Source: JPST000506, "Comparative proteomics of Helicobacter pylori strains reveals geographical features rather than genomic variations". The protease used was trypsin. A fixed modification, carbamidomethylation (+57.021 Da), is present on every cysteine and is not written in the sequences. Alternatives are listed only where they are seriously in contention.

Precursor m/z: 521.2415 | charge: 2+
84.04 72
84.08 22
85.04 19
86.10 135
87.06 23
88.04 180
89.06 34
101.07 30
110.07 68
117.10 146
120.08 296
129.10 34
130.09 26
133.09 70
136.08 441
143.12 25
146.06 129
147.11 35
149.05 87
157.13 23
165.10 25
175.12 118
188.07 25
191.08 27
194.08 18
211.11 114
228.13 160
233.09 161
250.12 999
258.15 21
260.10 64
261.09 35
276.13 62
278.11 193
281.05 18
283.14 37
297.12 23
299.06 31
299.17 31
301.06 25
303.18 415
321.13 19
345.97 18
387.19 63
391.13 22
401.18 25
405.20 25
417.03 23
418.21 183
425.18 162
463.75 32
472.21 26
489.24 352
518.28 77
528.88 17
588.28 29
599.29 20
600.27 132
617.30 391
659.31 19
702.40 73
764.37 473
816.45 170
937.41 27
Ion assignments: a2 at 250.12 | y7 at 764.37 | immonium Y at 136.08 | y3 at 303.18 | y6 at 617.30 | y5 at 489.24 | immonium F at 120.08 | b2 at 278.11 | y4 at 418.21 | b3 at 425.18 | y6-NH3 at 600.27 | y1 at 175.12 | immonium Q-NH3 at 84.04 | b2-H2O at 260.10 | internal-FQ at 276.13 | b2-NH3 at 261.09 | immonium Q at 101.07 | y5-NH3 at 472.21 | y4-NH3 at 401.18 | a1 at 87.06
Best candidate: NYFQAN(+0.98)GAR (99%)
Formula: C45H64N14O15
Monoisotopic mass: 1040.4676 Da
Precursor mass error: +0.9 ppm
Matched intensity: 65%
Cleavages seen: 6 of 8
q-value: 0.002
Source protein: CAG pathogenicity island protein 12 (cagT, P97245)
Order not shown by the fragments: N1-Y2, G7-A8